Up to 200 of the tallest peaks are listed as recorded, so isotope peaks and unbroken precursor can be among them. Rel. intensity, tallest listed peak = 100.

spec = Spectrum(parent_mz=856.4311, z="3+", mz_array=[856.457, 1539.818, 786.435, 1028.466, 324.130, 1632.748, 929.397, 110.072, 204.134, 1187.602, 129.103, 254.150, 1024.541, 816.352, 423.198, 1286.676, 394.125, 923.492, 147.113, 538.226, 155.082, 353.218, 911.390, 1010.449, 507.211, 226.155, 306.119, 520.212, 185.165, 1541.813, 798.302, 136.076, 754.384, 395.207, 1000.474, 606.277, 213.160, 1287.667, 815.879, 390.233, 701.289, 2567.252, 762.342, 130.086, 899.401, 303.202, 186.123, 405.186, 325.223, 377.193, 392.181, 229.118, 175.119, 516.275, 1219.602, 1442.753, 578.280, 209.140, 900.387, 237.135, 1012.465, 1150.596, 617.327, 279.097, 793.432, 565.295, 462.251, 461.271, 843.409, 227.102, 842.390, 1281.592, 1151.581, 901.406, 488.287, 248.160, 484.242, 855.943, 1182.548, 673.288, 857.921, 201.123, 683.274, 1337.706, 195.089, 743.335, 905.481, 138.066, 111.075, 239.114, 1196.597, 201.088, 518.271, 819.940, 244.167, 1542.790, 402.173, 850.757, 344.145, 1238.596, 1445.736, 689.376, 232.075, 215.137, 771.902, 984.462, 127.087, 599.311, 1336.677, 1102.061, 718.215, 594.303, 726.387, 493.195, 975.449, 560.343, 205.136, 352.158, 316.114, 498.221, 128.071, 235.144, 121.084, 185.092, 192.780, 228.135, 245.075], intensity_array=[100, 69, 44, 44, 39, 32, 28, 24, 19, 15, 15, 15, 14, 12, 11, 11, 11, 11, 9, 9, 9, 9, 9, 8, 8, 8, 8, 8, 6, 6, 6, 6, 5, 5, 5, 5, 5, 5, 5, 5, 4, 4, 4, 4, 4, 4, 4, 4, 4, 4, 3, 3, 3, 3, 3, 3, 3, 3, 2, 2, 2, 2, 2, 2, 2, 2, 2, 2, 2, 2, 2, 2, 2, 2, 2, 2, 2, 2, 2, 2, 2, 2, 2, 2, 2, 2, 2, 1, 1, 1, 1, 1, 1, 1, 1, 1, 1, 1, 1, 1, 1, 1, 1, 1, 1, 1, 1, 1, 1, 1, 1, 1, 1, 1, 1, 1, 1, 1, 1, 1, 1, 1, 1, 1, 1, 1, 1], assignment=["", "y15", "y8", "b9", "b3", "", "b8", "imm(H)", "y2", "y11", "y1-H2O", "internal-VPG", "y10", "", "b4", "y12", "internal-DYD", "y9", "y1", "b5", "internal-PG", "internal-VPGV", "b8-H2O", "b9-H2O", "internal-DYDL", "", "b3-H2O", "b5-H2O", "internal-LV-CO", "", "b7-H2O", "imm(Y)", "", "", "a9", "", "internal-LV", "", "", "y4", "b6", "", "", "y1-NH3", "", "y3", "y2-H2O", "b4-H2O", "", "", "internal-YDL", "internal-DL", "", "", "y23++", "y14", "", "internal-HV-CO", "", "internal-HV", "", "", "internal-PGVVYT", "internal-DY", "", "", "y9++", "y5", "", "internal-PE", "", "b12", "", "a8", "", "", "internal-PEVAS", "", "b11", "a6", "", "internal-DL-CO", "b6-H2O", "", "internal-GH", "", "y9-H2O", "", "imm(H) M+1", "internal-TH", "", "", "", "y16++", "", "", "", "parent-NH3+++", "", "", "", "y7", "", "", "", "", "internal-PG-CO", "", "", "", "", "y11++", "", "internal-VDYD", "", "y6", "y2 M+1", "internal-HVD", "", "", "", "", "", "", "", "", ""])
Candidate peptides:
- EGHVDYDLVPGVVYTHPEVASVGK: near certain
Modifications: none; Theoretical neutral mass: 2566.2704 Da; Precursor error: +0.4 ppm; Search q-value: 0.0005; Source protein: Dihydrolipoyl dehydrogenase (LOC100823154, I1HF32); Location: 376-399; Order not shown by the fragments: G2-H3, D7-L8

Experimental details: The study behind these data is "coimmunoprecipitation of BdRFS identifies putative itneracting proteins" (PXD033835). The sample material stems from Brachypodium distachyon. The sample: material: leaf; health: healthy; extract: co-immunoprecipitation eluate, in-gel trypsin digest. The protease here was trypsin. Instrument = Q Exactive HF. The peak lists were processed by MaxQuant, which moves fragments of known charge to their 1+ m/z.